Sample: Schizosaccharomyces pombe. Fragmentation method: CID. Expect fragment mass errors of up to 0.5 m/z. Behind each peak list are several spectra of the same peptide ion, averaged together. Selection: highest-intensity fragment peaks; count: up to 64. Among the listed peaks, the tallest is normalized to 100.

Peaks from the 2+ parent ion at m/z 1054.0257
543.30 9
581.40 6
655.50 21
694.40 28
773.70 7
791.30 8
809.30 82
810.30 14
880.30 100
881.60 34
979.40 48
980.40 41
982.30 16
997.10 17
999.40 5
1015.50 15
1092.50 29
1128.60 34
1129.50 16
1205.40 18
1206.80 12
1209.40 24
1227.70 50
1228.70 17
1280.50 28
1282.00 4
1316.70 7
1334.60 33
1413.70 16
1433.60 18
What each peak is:
ion	m/z
y8	880.30
y7	809.30
b11	1227.70
y9	979.40
b10	1128.60
y12	1334.60
y10	1092.50
y6	694.40
b12-18	1280.50
b11-18	1209.40
y11	1205.40
y13	1433.60
b11 isotope	1228.70
b10 isotope	1129.50
b13	1413.70
b9	1015.50
y7 isotope	810.30
b5-18	543.30
y7-18	791.30
y14^2	773.70
y12-18	1316.70
y5	581.40
Suggested sequence: ESSQELVELLVADLGDDFK
How sure: 0.99
Elemental formula: C92H147N21O35 | Share of listed intensity explained: 80% | Bonds covered: 10 of 18 | Source protein: Protein cft1 (cft1, O74733) | Residues: 846-864 | Taxon: Schizosaccharomyces pombe